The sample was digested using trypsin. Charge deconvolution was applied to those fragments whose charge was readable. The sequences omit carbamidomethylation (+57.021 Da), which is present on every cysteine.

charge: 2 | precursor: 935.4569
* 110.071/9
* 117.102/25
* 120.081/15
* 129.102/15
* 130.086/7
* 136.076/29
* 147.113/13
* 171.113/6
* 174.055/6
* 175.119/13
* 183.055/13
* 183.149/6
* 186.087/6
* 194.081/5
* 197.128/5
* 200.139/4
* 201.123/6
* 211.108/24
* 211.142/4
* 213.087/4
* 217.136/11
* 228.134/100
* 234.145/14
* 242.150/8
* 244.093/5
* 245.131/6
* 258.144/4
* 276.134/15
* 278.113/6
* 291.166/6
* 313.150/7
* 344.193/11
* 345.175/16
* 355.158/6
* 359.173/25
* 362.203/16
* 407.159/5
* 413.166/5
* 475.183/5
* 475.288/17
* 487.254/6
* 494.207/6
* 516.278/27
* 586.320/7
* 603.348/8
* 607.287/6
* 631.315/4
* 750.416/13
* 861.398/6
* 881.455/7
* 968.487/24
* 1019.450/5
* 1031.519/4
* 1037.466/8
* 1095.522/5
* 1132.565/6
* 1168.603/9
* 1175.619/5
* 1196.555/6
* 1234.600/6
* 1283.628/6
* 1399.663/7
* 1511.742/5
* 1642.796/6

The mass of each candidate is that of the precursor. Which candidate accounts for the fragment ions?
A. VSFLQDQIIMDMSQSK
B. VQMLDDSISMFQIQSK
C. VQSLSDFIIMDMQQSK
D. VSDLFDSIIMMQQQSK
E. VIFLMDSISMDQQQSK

Best fit: B

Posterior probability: 99%
Ion assignments:
m/z 120.081: imm F
m/z 129.102: y1-H2O
m/z 130.086: y1-NH3
m/z 147.113: y1
m/z 200.139: a2
m/z 201.123: internal SI
m/z 211.108: b2-NH3
m/z 217.136: internal ML-CO
m/z 228.134: b2
m/z 234.145: y2
m/z 242.150: internal QI
m/z 245.131: internal ML
m/z 276.134: internal FQ
m/z 344.193: y3-H2O
m/z 345.175: y3-NH3
m/z 359.173: b3
m/z 362.203: y3
m/z 475.183: internal MLDD
m/z 475.288: y4
m/z 494.207: internal SMFQ
m/z 586.320: y5-NH3
m/z 603.348: y5
m/z 750.416: y6
m/z 881.455: y7
m/z 968.487: y8
m/z 1168.603: y10
m/z 1283.628: y11
m/z 1511.742: y13
m/z 1642.796: y14